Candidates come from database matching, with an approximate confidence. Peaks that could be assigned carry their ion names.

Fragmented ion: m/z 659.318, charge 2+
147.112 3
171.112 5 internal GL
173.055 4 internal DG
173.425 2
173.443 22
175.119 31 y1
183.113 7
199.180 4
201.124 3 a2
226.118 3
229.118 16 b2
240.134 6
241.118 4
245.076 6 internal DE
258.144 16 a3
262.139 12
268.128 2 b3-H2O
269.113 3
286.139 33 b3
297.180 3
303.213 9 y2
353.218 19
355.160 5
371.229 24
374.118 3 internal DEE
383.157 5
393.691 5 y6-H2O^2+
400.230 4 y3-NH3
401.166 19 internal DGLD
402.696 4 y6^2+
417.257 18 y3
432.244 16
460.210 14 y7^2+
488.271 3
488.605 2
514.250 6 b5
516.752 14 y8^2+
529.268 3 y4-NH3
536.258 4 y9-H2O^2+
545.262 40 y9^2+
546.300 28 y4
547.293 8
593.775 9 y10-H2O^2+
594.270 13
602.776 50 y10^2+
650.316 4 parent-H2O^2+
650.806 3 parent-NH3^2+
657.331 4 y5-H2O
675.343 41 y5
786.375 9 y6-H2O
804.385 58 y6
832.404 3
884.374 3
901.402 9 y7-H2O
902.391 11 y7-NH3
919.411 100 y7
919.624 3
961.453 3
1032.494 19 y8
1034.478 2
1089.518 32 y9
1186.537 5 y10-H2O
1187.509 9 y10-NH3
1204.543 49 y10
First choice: LDGLDEEENKR
How sure: 99%
Formula: C53H88N16O23
Calculated mass: 1316.6208 Da
Intensity explained: 80%
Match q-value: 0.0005
Species: Clostridioides difficile

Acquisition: organism=Clostridioides difficile 630. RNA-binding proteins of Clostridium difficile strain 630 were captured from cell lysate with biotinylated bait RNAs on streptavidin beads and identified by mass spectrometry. The enzyme used for digestion was trypsin. Instrument used: Orbitrap Fusion. Fragmentation used: HCD.